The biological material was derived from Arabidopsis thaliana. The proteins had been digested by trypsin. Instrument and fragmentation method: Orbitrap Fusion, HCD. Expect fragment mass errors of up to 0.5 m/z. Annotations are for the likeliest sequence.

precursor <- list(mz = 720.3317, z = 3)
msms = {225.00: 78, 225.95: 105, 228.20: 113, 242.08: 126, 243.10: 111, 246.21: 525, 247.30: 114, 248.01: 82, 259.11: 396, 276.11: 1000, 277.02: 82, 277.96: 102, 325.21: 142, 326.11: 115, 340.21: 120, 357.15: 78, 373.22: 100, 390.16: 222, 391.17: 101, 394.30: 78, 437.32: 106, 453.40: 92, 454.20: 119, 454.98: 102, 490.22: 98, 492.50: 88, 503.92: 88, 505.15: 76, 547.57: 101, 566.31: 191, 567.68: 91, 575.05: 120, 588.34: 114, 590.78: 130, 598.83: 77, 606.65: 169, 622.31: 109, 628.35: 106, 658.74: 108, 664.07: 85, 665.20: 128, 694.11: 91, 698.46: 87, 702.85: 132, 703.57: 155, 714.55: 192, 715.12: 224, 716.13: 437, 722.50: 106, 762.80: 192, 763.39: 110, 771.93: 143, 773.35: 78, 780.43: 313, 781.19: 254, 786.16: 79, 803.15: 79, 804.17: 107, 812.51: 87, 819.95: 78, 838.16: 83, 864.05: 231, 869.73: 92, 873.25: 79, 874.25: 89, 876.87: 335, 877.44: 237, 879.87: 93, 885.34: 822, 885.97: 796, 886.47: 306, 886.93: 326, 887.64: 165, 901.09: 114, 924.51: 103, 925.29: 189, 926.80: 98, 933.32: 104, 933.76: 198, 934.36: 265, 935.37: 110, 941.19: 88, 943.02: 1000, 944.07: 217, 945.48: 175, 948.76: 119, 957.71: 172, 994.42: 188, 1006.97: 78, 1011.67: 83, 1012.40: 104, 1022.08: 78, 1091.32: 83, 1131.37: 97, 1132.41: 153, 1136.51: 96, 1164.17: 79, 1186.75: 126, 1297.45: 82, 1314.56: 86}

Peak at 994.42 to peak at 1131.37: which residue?
Gap 136.95: histidine (H), residue mass 137.06.

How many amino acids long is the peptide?
19 amino acid residues.

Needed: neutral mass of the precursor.
Take the m/z, subtract 1.00728, multiply what remains by 3, and you get 2157.973 Da.

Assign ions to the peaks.
y2 +VK	246.21
y4 +ED	490.22
y9	994.42
y10 +H	1131.37
y10(2+)	566.31
y12(2+) +GQ	658.74
y13(2+) +N	716.13
y14(2+) +E	780.43
y16(2+) +PI	885.34
b2 +FQ	276.11
b3 +N	390.16
b17(2+)	957.71
y2-H2O	228.20
b2-NH3	259.11
precursor-H2O(3+)	714.55

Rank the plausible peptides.
  FQNPIENGQHMNSTAEDVK (confidence 0.99)

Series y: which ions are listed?
y2, y4, y9, y10, y12, y13, y14 and y16.

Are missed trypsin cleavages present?
None.

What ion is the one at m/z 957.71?
m/z 957.71 is due to b17(2+), that is, the first 17 residues (FQNPIENGQHMNSTAED), charge 2+.

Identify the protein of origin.
Protein CHROMATIN REMODELING 20 (ATRX, F4HW51), residues 936 to 954 (shared; other genes: 2).